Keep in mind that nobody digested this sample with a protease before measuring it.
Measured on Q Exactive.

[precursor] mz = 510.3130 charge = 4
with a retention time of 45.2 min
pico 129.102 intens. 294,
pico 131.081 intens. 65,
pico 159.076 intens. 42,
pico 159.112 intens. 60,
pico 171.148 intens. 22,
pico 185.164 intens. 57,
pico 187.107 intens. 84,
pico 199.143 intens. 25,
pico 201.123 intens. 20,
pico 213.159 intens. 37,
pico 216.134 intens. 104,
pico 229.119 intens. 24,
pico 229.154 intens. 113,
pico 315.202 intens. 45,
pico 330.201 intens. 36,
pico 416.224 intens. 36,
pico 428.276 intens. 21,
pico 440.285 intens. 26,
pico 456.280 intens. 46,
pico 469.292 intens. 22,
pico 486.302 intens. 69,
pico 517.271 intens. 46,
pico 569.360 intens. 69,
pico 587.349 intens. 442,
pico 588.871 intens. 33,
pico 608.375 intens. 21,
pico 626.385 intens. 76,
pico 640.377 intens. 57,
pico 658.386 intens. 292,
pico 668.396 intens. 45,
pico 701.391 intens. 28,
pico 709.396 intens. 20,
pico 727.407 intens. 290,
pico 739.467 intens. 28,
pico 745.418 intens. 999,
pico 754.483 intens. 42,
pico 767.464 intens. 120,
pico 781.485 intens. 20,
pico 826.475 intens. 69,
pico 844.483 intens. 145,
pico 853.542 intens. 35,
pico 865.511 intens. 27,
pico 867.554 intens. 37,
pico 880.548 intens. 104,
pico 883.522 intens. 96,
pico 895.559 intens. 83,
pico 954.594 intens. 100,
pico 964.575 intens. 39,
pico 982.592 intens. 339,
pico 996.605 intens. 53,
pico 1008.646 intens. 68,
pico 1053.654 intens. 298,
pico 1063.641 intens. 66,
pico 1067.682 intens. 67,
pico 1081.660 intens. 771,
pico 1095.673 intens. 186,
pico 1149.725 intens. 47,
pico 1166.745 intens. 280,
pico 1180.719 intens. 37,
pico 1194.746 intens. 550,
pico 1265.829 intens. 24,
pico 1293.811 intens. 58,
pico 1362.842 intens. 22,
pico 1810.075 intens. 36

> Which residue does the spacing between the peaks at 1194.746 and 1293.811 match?
Observed 99.065, residue mass 99.068, matched to valine (V).

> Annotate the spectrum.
[(131.081, "int SA-CO"), (159.076, "int SA"), (159.112, "a2+"), (171.148, "int VV-CO"), (185.164, "int VI-CO"), (187.107, "b2+"), (199.143, "int VV"), (201.123, "int EV-CO"), (213.159, "int VI"), (216.134, "int SK"), (229.119, "int EV"), (229.154, "y2+"), (315.202, "b3+"), (330.201, "y3+"), (416.224, "int SATR"), (440.285, "int KPTL"), (456.280, "int KEVV"), (486.302, "y4+"), (587.349, "y5+"), (588.871, "b11-H2O++"), (608.375, "b6-H2O+"), (626.385, "b6+"), (640.377, "y6-H2O+"), (658.386, "y6+"), (668.396, "int PTLKEV"), (727.407, "y7-H2O+"), (745.418, "y7+"), (754.483, "b7+"), (826.475, "y8-H2O+"), (844.483, "y8+"), (865.511, "b8-H2O+"), (883.522, "b8+"), (954.594, "a9+"), (964.575, "b9-H2O+"), (982.592, "b9+"), (1063.641, "b10-H2O+"), (1081.660, "b10+"), (1166.745, "a11+"), (1194.746, "b11+"), (1293.811, "b12+"), (1362.842, "b13-H2O+"), (1810.075, "b17+")]

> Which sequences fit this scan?
1. VSKPTLKEVVIVSATRTPI (99%)

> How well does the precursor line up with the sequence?
Theoretical m/z 510.3122; mass error +1.5 ppm.

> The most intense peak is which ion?
The peak at m/z 745.418 is the ion y7+, which here means the last 7 residues (SATRTPI), charge 1+.

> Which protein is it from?
Acetyl-CoA acetyltransferase, mitochondrial (ACAT1, P24752), residues 34 to 52.